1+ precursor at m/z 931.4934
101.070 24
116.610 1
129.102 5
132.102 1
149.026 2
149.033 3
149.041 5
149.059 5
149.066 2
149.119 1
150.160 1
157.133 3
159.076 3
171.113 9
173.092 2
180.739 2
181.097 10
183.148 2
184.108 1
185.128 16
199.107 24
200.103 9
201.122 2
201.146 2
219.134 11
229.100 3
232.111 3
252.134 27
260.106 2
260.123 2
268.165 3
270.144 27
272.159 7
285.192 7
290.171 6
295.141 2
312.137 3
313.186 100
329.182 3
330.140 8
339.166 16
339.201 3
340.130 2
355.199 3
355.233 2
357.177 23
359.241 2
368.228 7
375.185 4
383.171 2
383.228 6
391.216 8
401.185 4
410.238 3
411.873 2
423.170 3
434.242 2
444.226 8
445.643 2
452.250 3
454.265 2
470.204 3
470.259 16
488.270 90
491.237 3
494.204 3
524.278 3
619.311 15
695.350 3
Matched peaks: y1 +L at 132.102, y2 +S at 219.134, y3 +A at 290.171, y4 +T at 391.216, y5 +P at 488.270, y6 +M at 619.311, b2 +IA at 185.128, b3 +Q at 313.186, b4 +M at 444.226, y2-H2O at 201.122, y3-H2O at 272.159, y5-H2O at 470.259, b7-H2O at 695.350, a2 at 157.133, a3 at 285.192, int(AS) at 159.076, int(PT-CO) at 171.113, int(TA) at 173.092, int(PT-H2O) at 181.097, int(PT) at 199.107, int(AQ) at 200.103, int(MP) at 229.100, int(QM-CO) at 232.111, int(PTA-H2O) at 252.134, int(QM) at 260.106, int(TAS) at 260.123, int(PTA) at 270.144, int(PTAS) at 357.177, int(MPTA) at 401.185, Imm-Q at 101.070
Best candidate: IAQMPTASL
Certainty: very strong, 99%
Alternative assignments: none in contention
Theoretical neutral mass: 930.4845 Da
Mass error: +1.8 ppm
Matched intensity: 78%
Bond coverage: 7 of 8
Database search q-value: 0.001
Protein match: Protein PAT1 homolog 2 (PATL2, C9JE40)
Protein positions: 499-507

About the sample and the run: The biological material was derived from Homo sapiens. Conditions of this sample: strain: CD4.221 HLA-C*03:03 transfectant; material: B cell line cells; treatment: HIV-1 NL4-3 infection; extract: HLA class I-bound peptides (W6/32 immunoprecipitation). The peptides were analyzed without enzymatic digestion. The instrument used was Orbitrap Fusion Lumos.